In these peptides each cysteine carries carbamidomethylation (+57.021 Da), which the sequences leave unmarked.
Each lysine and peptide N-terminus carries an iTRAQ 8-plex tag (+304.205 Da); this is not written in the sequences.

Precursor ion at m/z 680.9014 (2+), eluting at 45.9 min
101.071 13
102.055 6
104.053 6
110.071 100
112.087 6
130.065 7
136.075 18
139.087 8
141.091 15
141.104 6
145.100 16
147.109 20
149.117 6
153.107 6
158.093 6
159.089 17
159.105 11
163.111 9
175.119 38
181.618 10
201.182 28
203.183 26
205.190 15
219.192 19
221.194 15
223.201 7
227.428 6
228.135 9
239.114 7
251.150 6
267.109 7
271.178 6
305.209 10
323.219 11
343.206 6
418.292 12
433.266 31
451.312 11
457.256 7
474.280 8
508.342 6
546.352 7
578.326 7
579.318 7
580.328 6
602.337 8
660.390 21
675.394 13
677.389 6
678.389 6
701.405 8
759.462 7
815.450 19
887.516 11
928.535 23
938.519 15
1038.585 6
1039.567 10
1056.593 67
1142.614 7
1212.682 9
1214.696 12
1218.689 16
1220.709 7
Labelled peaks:
175.119  y1 +R
474.280  y3 +WL
602.337  y4 +Q
701.405  y5 +V
815.450  y6 +N
928.535  y7 +L
433.266  b1 +Q
546.352  b2 +L
660.390  b3 +N
759.462  b4 +V
887.516  b5 +Q
158.093  y1-17
271.178  y2-17
457.256  y3-17
1056.593  b6-17
101.071  imm Q
112.087  imm R-17
159.089  imm W
305.209  tag ion
Match: QLNVQWLR [0.99]
Calculated monoisotopic mass: 1359.7930 Da | Error: -3.5 ppm | Cleavages seen: 6 of 7 | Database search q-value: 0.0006 | Observed mass: 1359.788 Da

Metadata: The sample was sourced from Capra hircus. Sample conditions: strain: Anhui white goat; material: ovary; itraq mix: prepubertal and pubertal ovaries. The sample was digested using trypsin. Instrument: Q Exactive HF.